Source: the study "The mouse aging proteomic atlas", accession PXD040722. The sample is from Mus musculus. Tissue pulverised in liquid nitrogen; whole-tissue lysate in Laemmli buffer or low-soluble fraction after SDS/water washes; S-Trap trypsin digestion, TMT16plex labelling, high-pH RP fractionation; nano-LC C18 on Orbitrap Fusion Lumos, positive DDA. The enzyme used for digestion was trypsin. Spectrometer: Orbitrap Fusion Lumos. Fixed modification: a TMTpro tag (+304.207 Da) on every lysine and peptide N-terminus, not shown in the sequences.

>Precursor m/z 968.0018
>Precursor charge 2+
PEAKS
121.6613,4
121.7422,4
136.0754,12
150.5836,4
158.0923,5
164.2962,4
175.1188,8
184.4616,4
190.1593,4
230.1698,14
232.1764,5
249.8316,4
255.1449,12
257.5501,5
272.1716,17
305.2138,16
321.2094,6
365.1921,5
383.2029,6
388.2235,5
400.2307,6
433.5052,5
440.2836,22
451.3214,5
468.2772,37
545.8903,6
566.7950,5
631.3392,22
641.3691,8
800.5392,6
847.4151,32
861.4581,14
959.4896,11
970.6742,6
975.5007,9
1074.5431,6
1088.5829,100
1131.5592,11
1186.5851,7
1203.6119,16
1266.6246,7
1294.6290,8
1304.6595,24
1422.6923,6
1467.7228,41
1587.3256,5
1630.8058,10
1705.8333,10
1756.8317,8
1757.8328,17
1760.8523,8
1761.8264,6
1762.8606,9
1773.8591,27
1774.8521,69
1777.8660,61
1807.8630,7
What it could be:
1) YYTDLNGYQIQPR: 0.99
Modifications: only the fixed ones
Formula: C82[13C]7H132N20[15N]2O26
Calculated monoisotopic mass: 1933.9859 Da
Share of listed intensity explained: 58%
Cleavages seen: 12 of 12
Taxon: Mus musculus
Observed mass: 1933.989 Da
Order not fixed by the main ion series: none
Peak assignments:
136.0754: immonium Y
158.0923: y1-NH3
175.1188: y1
255.1449: y2-NH3
272.1716: y2
305.2138: cleaved tag
383.2029: y3-NH3
400.2307: y3
440.2836: a1
468.2772: b1
631.3392: b2
641.3691: y5
847.4151: b4
861.4581: y7
959.4896: precursor-NH3++
975.5007: y8
1074.5431: b6
1088.5829: y9
1131.5592: b7
1186.5851: y10-NH3
1203.6119: y10
1266.6246: a8
1294.6290: b8
1304.6595: y11
1422.6923: b9
1467.7228: y12